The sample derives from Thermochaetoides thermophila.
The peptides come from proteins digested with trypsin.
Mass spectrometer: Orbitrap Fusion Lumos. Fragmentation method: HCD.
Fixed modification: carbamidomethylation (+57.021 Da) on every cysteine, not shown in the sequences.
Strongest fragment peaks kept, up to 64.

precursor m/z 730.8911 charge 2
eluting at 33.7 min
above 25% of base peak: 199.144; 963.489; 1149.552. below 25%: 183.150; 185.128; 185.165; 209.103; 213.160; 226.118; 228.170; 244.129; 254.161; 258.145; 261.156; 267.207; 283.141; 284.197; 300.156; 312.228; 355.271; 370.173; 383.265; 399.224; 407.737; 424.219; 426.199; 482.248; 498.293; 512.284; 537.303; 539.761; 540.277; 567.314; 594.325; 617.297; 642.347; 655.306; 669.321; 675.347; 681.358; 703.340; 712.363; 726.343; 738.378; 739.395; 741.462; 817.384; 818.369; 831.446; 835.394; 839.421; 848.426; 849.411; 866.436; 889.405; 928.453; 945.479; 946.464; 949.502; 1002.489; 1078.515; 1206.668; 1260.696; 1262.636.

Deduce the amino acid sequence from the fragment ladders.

The neutral mass of the precursor (m/z 730.8911, 2+) is 1459.768 Da.

y series from the C-terminal end, starting value H2O + H+ (19.018):
y2 261.156: +242.138 = possibly E + L/I, or K + N
y3 424.219: +163.063 = Y
y4 537.303: +113.084 = L/I
y5 594.325: +57.022 = G
y6 681.358: +87.033 = S
y7 738.378: +57.020 = G
y8 866.436: +128.058 = Q
y9 963.489: +97.053 = P
y10 1078.515: +115.026 = D
y11 1149.552: +71.037 = A
y12 1262.636: +113.084 = L/I
Last y ion to MH+: 198.14 = maybe V + V

b-ion series, N-terminus onward, starting at 1.007 (a proton):
b2 199.144: +198.137 = maybe V + V
b3 312.228: +113.084 = L/I
b4 383.265: +71.037 = A
b5 498.293: +115.028 = D

Partial sequence: {198.137}LADPQGSGLY{242.138}. L = Leu or Ile.

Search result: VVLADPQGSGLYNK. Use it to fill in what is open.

198.137 = VV (calculated 198.137)
242.138 = NK (calculated 242.138)
Peptide mass: 1459.767 Da (calculated).

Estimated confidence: 99%
Ion assignments:
ion	m/z
y2 +NK	261.156
y3 +Y	424.219
y4 +L	537.303
y5 +G	594.325
y6 +S	681.358
y7 +G	738.378
y8 +Q	866.436
y9 +P	963.489
y9 2+	482.248
y10 +D	1078.515
y10 2+	539.761
y11 +A	1149.552
y12 +L	1262.636
b2 +VV	199.144
b3 +L	312.228
b4 +A	383.265
b5 +D	498.293
y2-NH3	244.129
y8-H2O	848.426
y8-NH3	849.411
y9-H2O	945.479
y9-NH3	946.464
a4	355.271
int(LA)	185.128
int(VL-CO)	185.165
int(VL)	213.160
int(PQ)	226.118
int(SGL)	258.145
int(PQG)	283.141
int(VLA)	284.197
int(LAD)	300.156
int(PQGS)	370.173
int(VLAD)	399.224
int(PQGSGL)	540.277